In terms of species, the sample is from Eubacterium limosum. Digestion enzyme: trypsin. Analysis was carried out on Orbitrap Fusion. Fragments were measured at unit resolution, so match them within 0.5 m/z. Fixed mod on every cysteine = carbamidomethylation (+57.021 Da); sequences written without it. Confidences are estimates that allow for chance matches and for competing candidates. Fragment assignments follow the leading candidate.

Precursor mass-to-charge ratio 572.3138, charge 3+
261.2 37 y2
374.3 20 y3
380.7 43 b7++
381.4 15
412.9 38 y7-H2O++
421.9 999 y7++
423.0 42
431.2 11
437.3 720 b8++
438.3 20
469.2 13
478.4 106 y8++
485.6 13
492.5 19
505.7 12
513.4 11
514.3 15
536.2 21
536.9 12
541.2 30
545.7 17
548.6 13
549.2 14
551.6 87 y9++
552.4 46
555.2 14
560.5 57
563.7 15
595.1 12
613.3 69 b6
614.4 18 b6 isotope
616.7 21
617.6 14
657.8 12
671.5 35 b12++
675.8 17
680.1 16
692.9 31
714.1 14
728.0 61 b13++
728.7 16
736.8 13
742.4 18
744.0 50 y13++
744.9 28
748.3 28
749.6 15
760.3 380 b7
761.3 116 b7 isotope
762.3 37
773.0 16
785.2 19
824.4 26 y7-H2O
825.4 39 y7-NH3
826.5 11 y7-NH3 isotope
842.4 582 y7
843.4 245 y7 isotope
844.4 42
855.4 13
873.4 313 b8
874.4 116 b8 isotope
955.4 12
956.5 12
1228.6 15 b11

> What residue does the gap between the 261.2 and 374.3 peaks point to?
Spacing 113.1 -> leucine or isoleucine (L/I), residue mass 113.1.

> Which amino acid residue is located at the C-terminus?
K, lysine.

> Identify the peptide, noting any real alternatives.
VEGDLVFIPEELLNK
Probability correct: 0.99
Other possibilities: none found

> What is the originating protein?
Trimethylamine methyltransferase (B2M23_02255, A0AAC9QRJ9), residues 50 to 64.

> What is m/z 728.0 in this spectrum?
m/z 728.0 is identified as b13++, representing the first 13 residues (VEGDLVFIPEELL), charge 2+.

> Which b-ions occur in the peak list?
b6, b7, b8, b11, b12 and b13.

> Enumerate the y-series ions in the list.
y2, y3, y7, y8, y9 and y13.